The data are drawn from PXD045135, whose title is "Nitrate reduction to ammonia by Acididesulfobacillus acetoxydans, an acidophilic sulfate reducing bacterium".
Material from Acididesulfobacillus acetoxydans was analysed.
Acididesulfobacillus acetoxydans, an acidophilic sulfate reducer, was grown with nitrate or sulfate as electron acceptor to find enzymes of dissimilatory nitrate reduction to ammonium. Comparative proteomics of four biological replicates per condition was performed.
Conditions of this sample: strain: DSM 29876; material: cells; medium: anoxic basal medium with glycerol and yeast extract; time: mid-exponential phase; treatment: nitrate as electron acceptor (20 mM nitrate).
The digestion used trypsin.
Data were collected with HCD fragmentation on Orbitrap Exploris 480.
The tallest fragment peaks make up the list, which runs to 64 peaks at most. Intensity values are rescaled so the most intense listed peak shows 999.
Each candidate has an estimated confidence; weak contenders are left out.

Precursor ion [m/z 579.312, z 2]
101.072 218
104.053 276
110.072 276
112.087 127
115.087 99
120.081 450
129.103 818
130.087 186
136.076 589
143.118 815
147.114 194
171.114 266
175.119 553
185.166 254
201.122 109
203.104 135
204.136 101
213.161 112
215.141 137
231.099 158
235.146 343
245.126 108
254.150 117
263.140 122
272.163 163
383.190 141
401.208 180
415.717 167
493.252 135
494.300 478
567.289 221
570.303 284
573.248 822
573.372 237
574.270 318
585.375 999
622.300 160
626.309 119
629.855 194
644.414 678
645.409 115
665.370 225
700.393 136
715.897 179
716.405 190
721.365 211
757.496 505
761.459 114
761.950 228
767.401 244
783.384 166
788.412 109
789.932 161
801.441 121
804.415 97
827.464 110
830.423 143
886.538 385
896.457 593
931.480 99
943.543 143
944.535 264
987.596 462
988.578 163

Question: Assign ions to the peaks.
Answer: 175.119 (y1) | 585.375 (y5) | 700.393 (y6) | 573.248 (b4) | 783.384 (b6) | 896.457 (b7) | 245.126 (y2-NH3) | 383.190 (b6-H2O^2+) | 570.303 (precursor-H2O^2+) | 101.072 (Imm-Q) | 104.053 (Imm-M) | 112.087 (Imm-R-NH3)

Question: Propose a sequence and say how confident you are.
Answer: (ac)-MQRDPLISR
Certainty: very high, 99%

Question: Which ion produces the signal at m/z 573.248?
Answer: Peak m/z 573.248 -> b4: the first 4 residues (MQRD), charge 1+.